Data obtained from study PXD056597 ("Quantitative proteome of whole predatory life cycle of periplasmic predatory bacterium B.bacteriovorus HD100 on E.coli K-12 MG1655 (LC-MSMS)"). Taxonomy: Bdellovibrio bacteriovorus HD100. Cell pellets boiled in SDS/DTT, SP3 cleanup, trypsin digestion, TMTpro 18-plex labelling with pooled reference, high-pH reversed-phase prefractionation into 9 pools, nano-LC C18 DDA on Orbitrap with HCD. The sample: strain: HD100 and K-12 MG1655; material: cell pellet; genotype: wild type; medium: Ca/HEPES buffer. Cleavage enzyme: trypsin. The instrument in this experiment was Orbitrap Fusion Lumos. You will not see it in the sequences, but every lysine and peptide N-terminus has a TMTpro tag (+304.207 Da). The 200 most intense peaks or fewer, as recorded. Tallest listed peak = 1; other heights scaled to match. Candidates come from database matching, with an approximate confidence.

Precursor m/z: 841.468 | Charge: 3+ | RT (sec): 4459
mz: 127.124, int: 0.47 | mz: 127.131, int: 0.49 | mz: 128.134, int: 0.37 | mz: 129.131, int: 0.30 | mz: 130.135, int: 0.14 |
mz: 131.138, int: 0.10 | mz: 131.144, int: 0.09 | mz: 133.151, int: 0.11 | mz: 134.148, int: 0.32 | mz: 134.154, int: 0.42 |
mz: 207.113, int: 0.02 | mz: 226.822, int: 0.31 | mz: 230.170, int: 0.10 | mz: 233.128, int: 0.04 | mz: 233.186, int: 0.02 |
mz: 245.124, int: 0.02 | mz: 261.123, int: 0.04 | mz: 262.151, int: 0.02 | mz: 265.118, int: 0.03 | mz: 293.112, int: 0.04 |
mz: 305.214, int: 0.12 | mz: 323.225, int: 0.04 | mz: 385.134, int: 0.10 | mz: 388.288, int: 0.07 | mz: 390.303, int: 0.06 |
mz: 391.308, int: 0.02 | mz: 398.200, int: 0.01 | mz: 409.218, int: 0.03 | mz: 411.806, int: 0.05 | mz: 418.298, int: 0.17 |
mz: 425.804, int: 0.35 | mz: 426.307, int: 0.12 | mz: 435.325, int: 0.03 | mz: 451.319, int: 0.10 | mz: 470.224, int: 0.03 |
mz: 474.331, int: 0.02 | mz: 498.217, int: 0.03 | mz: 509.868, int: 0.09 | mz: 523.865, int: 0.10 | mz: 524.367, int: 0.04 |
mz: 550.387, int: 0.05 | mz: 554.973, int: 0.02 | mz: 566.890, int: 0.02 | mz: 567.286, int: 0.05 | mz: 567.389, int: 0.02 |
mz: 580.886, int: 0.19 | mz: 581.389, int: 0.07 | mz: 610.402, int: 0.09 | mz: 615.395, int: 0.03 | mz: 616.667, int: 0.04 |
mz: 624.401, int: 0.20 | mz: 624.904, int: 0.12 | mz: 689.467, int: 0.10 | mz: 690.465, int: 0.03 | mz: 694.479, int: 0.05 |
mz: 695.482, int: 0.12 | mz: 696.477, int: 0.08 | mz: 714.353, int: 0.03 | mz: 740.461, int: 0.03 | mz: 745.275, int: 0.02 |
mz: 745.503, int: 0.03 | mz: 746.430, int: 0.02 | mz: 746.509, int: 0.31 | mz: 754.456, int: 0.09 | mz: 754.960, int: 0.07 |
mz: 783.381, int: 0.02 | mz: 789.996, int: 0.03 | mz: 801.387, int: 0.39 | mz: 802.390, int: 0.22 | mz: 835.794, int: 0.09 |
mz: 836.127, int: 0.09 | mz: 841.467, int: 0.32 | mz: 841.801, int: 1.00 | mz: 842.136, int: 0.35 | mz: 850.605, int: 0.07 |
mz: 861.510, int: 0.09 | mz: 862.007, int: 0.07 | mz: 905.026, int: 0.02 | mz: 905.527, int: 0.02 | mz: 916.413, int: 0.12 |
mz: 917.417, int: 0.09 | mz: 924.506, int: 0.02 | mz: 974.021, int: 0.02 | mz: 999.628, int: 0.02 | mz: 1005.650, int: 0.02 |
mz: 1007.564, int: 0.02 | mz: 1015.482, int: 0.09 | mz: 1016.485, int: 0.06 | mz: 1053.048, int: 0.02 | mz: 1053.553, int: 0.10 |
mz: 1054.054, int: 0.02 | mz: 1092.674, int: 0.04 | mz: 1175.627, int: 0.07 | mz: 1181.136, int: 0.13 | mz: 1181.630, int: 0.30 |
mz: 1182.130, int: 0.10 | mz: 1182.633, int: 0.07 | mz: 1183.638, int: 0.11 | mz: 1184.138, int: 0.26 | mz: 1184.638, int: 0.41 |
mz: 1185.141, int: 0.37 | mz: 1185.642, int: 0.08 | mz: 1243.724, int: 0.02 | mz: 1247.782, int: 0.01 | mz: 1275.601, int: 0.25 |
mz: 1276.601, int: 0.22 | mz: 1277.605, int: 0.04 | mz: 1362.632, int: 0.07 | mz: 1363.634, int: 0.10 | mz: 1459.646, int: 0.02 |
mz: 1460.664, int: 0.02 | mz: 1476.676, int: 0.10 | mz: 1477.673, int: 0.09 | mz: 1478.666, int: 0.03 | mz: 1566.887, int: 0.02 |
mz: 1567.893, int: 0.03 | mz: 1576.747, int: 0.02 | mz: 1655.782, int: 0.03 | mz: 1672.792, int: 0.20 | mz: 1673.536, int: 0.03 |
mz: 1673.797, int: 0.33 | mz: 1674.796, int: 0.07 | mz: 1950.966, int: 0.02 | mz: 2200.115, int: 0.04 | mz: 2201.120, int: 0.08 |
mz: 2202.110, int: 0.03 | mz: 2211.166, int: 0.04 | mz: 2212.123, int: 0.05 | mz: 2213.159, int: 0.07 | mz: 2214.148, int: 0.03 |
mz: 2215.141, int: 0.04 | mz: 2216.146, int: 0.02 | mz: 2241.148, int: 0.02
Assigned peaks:
  262.151 y2
  409.218 y3
  567.286 y5
  714.353 y6
  801.387 y7
  916.413 y8
  1015.482 y9
  1275.601 y11
  1362.632 y12
  1476.676 y13
  1672.792 y15
  1053.048 y16++
  418.298 b1
  850.605 b2
  425.804 b2++
  474.331 b3++
  523.865 b4++
  580.886 b5++
  1247.782 b6
  624.401 b6++
  754.456 b8++
  861.510 b10++
  905.026 b11++
  245.124 y2-NH3
  783.381 y7-H2O
  1459.646 y13-NH3
  1655.782 y15-NH3
  615.395 b6-H2O++
  390.303 a1
  835.794 parent-NH3+++
  841.467 parent+++
  233.128 int(PY-CO)
  261.123 int(PY)
  398.200 int(PVNS)
  305.214 intact tag
  127.124 tag reporter
  127.131 tag reporter
  128.134 tag reporter
  129.131 tag reporter
  130.135 tag reporter
  131.138 tag reporter
  131.144 tag reporter
  133.151 tag reporter
  134.148 tag reporter
  134.154 tag reporter
  391.308 a1 iso1
  426.307 b2++ iso1
  524.367 b4++ iso1
  581.389 b5++ iso1
  624.904 b6++ iso1
  754.960 b8++ iso1
  802.390 y7 iso1
  836.127 parent-NH3+++ iso1
  862.007 b10++ iso1
  905.527 b11++ iso1
  917.417 y8 iso1
  1016.485 y9 iso1
  1276.601 y11 iso1
  1277.605 y11 iso2
  1363.634 y12 iso1
  1477.673 y13 iso1
  1478.666 y13 iso2
  1673.797 y15 iso1
  1674.796 y15 iso2
Best match: LKPVNSPYVDSFGTFSR
Confidence in the match: almost certain, 99%
Modifications: only the fixed ones
Elemental formula: C104[13C]14H182N24[15N]4O32
Matched intensity: 57%
Bonds covered: 13 of 16
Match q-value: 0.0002
Source protein: Uncharacterized protein (Bd3154, Q6MIK1)
Residues: 269-285
Protein's organism: Bdellovibrio bacteriovorus
Precursor neutral mass: 2521.382 Da
Residues the ladder does not order: P7-Y8, G13-T14, S16-R17